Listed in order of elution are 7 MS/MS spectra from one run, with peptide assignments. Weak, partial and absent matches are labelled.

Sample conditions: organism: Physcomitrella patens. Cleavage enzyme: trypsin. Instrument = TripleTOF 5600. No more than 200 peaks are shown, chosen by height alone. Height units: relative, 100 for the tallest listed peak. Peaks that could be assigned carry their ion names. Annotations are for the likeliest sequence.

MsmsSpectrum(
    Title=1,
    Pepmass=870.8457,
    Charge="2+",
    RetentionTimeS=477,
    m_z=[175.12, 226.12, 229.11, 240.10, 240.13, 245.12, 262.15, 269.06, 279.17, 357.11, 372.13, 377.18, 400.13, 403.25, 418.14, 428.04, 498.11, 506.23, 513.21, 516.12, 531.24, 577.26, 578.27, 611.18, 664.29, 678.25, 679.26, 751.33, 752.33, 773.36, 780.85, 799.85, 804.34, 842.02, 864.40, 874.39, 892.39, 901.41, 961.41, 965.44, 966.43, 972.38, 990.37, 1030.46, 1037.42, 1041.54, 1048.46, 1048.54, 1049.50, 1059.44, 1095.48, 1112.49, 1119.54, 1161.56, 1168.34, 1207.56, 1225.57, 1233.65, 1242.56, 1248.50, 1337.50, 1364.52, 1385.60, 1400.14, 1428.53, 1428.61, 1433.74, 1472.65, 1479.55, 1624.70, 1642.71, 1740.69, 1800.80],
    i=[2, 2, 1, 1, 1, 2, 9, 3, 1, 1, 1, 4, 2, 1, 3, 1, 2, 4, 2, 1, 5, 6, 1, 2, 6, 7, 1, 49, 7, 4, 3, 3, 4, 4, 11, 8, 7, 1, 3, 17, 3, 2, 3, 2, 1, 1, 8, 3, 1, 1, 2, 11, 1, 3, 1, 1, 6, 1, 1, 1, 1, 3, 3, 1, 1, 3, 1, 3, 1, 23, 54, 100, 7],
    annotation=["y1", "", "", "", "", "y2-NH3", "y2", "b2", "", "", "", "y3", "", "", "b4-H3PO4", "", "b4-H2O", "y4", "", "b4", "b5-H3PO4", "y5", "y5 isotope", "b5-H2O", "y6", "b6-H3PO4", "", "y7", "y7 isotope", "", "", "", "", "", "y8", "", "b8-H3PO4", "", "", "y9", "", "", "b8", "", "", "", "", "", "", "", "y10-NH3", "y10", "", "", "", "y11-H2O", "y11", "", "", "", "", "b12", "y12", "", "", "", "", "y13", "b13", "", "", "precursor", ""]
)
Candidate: S[Phospho]TSC[Carbamidomethyl]LM[Oxidation]TISSAEDSR
How sure: moderate, 80%
Could also be: ST[Phospho]SC[Carbamidomethyl]LM[Oxidation]TISSAEDSR - very low, 15%

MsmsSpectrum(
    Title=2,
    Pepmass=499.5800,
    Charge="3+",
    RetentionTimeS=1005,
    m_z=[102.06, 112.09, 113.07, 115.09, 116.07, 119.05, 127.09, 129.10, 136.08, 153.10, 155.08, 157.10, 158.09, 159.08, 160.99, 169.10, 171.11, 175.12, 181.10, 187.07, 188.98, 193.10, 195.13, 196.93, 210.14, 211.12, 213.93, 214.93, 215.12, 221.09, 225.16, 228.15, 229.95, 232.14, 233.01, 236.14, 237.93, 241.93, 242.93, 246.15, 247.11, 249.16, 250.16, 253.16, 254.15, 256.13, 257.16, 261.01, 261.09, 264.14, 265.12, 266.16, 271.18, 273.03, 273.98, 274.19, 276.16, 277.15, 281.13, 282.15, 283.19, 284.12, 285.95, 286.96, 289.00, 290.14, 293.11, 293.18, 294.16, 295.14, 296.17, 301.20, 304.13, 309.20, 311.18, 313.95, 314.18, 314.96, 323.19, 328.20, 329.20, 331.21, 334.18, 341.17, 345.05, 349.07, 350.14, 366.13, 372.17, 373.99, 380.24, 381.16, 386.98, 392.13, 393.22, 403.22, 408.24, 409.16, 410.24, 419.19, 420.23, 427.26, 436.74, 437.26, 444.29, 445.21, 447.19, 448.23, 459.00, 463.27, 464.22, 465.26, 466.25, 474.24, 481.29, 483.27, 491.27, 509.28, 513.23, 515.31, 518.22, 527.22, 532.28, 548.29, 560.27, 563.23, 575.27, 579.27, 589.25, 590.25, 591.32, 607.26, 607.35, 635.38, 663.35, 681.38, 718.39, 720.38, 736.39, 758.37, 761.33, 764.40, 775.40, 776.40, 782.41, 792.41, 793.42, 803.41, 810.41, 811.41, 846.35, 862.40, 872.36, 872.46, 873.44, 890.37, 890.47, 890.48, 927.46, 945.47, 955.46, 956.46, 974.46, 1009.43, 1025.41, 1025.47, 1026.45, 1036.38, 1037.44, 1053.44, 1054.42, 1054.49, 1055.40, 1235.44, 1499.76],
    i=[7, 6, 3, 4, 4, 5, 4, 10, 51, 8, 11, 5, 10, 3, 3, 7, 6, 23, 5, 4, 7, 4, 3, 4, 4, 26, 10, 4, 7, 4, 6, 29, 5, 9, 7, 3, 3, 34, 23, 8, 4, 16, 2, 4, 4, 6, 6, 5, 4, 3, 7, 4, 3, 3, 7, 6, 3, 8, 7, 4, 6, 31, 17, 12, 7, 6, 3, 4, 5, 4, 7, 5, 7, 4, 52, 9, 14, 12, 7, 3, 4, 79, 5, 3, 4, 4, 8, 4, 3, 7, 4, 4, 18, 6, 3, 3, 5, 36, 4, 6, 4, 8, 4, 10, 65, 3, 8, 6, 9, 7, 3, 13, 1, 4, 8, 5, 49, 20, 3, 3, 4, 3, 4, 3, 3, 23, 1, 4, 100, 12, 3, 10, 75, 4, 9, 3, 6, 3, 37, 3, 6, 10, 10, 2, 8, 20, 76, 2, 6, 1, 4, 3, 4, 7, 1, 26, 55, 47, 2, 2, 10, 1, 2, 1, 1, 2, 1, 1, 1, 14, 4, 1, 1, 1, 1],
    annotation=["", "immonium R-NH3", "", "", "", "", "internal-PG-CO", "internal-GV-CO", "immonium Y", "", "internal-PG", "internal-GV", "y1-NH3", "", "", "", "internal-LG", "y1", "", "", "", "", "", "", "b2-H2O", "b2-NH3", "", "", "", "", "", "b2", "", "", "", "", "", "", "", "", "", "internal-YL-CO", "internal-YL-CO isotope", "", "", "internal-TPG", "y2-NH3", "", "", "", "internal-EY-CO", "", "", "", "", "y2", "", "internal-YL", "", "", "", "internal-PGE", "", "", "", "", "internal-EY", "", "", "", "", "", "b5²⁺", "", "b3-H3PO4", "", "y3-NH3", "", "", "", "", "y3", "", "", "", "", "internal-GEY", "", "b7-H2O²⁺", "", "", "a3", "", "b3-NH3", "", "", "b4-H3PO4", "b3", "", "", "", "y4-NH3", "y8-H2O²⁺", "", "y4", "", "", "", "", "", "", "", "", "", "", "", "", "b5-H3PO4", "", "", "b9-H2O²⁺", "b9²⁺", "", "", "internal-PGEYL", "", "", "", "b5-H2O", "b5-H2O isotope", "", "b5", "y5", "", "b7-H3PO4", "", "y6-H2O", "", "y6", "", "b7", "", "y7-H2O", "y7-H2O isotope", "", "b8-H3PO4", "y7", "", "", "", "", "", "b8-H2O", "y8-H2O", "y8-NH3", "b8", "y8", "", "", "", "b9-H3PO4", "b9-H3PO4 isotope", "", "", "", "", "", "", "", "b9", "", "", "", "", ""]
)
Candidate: ART[Phospho]PTPGEYLGVR
How sure: very high, 99%
Elemental formula: C62H102N19O22P
Theoretical neutral mass: 1495.7184 Da
Bond coverage: 10 of 12

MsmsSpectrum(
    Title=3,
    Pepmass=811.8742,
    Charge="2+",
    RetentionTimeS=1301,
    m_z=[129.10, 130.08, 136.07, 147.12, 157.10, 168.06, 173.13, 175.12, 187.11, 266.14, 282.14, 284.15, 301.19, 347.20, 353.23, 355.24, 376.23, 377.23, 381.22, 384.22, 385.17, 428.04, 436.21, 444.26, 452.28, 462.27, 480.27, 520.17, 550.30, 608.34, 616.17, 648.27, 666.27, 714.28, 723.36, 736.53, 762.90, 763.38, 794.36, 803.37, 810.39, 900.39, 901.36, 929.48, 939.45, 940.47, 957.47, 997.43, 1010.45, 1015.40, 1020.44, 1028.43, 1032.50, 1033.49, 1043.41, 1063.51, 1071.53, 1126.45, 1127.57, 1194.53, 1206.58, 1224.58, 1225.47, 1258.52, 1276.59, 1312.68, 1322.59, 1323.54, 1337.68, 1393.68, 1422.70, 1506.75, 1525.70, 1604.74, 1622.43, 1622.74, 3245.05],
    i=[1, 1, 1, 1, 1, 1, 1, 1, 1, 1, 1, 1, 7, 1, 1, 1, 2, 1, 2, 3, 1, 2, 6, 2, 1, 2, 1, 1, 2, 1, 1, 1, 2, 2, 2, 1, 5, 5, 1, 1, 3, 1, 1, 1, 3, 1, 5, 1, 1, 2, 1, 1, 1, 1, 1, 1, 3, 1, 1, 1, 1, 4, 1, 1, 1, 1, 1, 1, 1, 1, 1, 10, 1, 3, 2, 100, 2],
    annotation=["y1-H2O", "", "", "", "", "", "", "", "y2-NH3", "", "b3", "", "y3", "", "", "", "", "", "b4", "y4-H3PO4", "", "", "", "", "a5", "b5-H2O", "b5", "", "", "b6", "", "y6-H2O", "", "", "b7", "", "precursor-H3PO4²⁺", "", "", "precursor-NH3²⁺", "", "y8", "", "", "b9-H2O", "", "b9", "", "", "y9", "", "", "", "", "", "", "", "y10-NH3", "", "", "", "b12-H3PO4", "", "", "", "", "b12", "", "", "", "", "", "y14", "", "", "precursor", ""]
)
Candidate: PPSVVQDSFPST[Phospho]PGK
How sure: moderate, 80%
Could also be: PPSVVQDSFPS[Phospho]TPGK - very low, 20%

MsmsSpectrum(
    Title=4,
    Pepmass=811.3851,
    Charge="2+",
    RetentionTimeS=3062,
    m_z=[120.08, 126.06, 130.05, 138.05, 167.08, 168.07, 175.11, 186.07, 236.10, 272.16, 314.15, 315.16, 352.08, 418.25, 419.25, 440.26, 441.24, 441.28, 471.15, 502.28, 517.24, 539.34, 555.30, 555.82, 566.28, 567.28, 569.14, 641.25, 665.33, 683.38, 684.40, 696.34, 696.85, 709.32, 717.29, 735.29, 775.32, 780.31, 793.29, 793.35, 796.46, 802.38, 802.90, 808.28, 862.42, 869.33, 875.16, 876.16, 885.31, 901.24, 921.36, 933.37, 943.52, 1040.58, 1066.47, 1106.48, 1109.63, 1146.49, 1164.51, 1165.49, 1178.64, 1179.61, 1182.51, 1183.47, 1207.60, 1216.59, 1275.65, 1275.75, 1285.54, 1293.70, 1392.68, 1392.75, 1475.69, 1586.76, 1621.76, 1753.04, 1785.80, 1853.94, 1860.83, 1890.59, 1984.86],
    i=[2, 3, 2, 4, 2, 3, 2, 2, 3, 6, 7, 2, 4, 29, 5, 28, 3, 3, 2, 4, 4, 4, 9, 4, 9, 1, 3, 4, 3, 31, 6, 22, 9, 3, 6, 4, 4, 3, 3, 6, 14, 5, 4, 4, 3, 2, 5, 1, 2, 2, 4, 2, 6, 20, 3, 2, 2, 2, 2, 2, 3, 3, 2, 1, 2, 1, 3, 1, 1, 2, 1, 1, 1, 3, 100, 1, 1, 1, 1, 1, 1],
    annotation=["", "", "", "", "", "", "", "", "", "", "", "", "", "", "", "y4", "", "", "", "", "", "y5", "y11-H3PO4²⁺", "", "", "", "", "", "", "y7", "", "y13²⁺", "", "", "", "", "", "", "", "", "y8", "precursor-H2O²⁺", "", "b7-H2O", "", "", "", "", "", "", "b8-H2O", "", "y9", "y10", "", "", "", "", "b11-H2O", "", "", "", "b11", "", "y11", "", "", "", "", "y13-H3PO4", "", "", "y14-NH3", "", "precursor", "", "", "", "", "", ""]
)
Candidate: ETPSS[Phospho]PFLGSVPAPR
How sure: very high, 98%
Elemental formula: C69H109N18O25P
Theoretical neutral mass: 1620.7549 Da
Bond coverage: 8 of 14

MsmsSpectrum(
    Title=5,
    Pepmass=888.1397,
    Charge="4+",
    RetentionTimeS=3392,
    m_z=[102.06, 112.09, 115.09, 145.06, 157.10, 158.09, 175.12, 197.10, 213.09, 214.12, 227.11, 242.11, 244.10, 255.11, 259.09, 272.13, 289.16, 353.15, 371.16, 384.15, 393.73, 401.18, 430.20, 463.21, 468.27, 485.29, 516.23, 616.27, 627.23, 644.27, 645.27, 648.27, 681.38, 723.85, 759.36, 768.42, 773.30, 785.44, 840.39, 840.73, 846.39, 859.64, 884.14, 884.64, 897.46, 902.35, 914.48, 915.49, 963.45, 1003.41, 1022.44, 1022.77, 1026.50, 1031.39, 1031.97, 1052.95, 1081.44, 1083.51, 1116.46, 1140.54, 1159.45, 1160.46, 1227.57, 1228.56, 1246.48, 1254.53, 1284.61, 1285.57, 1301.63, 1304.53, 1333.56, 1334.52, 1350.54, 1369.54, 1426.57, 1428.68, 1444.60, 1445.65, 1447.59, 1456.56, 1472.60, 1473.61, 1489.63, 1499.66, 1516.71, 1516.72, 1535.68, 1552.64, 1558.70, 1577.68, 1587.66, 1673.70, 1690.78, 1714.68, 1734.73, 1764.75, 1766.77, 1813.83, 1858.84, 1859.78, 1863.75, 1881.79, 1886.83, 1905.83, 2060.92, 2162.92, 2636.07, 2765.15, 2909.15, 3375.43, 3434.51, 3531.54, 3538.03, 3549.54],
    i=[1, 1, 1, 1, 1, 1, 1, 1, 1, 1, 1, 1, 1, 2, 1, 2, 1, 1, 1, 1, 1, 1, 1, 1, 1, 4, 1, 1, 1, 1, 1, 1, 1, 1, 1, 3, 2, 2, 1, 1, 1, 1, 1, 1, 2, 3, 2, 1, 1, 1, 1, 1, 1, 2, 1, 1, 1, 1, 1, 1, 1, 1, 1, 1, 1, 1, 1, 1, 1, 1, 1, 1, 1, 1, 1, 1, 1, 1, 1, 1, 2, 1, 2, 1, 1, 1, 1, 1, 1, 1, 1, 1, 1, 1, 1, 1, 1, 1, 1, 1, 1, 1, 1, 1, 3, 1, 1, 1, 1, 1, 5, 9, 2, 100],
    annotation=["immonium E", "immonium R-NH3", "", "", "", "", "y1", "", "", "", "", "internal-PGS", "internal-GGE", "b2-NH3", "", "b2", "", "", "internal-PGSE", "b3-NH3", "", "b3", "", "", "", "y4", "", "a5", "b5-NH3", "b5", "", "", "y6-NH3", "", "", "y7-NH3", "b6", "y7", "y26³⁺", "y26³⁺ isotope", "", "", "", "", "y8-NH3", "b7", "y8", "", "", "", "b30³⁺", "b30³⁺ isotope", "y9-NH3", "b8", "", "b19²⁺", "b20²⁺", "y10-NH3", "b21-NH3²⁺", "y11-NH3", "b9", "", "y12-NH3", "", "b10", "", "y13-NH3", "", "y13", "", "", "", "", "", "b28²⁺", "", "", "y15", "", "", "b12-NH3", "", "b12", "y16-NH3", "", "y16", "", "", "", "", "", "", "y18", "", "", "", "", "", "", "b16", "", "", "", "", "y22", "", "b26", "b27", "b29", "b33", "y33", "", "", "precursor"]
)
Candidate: DRENEEEEQSSRPGSESSAGSGSGGEESGRPVNR
How sure: high, 90%
Elemental formula: C135H217N49O64
Theoretical neutral mass: 3548.5232 Da
Bond coverage: 21 of 33

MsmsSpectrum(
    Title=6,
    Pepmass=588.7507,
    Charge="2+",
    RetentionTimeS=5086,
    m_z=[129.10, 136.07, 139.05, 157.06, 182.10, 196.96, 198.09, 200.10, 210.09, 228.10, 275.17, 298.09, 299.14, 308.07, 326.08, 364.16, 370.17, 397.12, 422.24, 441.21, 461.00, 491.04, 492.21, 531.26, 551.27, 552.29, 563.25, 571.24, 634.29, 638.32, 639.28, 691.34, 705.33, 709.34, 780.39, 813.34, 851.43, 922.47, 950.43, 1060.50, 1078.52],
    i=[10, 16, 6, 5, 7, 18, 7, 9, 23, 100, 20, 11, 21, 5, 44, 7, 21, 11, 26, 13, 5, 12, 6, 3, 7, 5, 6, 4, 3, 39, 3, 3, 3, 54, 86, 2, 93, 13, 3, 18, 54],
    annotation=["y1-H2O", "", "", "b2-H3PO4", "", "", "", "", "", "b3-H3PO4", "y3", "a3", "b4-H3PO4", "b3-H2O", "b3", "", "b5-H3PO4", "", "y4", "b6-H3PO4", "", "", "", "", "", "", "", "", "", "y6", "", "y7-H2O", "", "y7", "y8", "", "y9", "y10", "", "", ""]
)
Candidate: S[Phospho]SAAAASEFGAK
How sure: moderate, 65%
Could also be: SS[Phospho]AAAASEFGAK - very low, 35%

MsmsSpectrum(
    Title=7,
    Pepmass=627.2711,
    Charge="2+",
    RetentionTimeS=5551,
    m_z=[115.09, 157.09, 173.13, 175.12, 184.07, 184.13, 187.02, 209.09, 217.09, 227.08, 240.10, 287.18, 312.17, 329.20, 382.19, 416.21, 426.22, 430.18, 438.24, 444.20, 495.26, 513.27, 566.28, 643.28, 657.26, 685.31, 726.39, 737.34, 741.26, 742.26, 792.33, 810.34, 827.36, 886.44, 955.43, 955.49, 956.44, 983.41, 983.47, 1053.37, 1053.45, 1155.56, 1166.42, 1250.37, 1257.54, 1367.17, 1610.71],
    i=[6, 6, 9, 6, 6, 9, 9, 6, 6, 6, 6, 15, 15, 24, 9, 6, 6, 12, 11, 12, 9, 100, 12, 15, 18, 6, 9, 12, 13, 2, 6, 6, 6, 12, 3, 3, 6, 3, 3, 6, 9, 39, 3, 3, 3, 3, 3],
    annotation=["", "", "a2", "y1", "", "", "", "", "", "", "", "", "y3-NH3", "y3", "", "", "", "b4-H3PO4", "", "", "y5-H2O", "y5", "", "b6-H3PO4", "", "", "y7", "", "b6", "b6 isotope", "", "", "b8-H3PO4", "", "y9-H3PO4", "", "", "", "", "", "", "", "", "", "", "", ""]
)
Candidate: SLS[Phospho]C[Carbamidomethyl]VNPSPGR
How sure: low, 55%
Could also be: S[Phospho]LSC[Carbamidomethyl]VNPSPGR - low, 40%